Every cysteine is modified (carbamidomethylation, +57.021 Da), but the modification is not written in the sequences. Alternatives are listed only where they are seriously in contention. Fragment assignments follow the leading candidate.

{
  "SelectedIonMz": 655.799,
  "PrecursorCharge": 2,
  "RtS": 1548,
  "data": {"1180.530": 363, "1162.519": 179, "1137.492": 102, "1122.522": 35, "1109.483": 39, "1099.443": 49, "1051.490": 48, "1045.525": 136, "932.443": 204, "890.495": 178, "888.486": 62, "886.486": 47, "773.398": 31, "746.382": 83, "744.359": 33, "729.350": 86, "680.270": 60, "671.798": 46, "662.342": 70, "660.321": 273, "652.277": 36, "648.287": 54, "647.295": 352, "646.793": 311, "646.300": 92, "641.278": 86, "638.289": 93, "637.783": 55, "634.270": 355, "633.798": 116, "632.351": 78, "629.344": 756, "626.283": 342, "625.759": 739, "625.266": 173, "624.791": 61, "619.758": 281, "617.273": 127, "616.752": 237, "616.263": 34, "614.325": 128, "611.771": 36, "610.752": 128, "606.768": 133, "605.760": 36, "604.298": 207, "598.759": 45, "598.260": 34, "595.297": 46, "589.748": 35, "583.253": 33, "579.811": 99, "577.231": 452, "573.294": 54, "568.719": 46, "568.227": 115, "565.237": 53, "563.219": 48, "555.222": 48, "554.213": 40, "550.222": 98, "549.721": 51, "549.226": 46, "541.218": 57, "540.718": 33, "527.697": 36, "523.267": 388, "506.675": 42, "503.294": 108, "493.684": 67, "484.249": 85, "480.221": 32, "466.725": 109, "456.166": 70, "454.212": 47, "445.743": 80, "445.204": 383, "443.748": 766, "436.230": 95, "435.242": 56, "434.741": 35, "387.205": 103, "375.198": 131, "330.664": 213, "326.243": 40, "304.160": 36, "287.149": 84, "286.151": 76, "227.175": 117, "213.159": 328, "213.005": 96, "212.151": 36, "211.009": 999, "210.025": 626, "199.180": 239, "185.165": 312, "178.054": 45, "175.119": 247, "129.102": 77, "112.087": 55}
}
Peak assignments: nothing assigned
Ranked matches: unknown
Observed mass: 1309.583 Da

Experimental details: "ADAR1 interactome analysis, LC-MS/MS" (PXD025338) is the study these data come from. The sample was sourced from Homo sapiens. The study examines how the E3 ubiquitin ligase SMURF2 regulates the RNA editing enzyme ADAR1p110 and its protein-protein interactions. Tagged ADAR1p110 or MYC-tagged proteins were immunoprecipitated from transduced HEK-293T cells and the co-purified proteins were identified by LC-MS/MS. Experimental condition: strain: HEK-293T; material: cells. Digested with trypsin. Recorded with HCD fragmentation (instrument: Q Exactive).